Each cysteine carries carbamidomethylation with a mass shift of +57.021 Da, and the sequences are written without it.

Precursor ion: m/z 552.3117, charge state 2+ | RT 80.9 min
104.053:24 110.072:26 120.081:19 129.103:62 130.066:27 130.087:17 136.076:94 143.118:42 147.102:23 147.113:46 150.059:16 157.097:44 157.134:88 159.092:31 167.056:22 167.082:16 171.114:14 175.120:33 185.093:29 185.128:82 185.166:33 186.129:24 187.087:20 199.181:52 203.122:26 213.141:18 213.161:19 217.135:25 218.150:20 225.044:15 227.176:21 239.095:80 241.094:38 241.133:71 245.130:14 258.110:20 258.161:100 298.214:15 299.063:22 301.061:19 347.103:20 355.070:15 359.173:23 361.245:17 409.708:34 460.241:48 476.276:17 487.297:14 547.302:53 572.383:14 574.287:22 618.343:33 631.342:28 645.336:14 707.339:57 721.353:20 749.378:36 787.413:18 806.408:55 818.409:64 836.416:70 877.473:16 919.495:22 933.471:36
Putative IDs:
* LAIVCADLTK (0.99)
Modifications: only the fixed ones | Calculated mass: 1102.6056 Da | Share of listed intensity explained: 26% | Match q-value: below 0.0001 | Measured neutral mass: 1102.609 Da
Ion assignments:
a2 157.134
b2 185.128
y1-H2O 129.103
y6 707.339
y7 806.408
y5 547.302
y1 147.113
y8 919.495
int(CAD) 347.103
y4 476.276
y3 361.245
y1-NH3 130.087
b3 298.214

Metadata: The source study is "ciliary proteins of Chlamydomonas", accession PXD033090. The biological material was derived from Chlamydomonas reinhardtii. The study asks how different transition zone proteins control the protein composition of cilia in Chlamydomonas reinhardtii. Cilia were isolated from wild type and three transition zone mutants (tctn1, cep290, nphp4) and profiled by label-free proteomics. Sample details: strain: 21gr (CC-1690, mt+); genotype: wild type; material: cilia. The protease used was trypsin. Instrument: Q Exactive HF, HCD.